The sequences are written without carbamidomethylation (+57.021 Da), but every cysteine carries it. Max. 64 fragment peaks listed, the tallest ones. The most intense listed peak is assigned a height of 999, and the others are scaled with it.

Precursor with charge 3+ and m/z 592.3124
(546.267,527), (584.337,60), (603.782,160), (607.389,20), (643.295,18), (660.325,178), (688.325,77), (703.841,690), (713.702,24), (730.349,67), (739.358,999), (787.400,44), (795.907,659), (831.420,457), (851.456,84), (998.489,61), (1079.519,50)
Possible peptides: {"IAIASLDGTEVGGREMR": "fairly confident"}
Chemical formula: C73H127N23O26S
Calculated monoisotopic mass: 1773.9043 Da
Error: +6.2 ppm
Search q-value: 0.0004
Stretches of unproven order: G8-R17
What each peak is:
| m/z | ion |
|---|---|
| 739.36 | y14²⁺ |
| 703.84 | y13²⁺ |
| 795.91 | y15²⁺ |
| 546.27 | y10²⁺ |
| 831.42 | y16²⁺ |
| 660.33 | y12²⁺ |
| 603.78 | y11²⁺ |
| 688.33 | y6-NH3 |
| 730.35 | y14-H2O²⁺ |

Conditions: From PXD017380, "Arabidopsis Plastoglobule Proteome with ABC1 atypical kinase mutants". Species sampled: Arabidopsis thaliana. Conditions of this sample: strain: Col-0; time: 2.5 weeks growth; medium: soil, 16 hour photoperiod. Digested with trypsin. The peptides were measured on Q Exactive.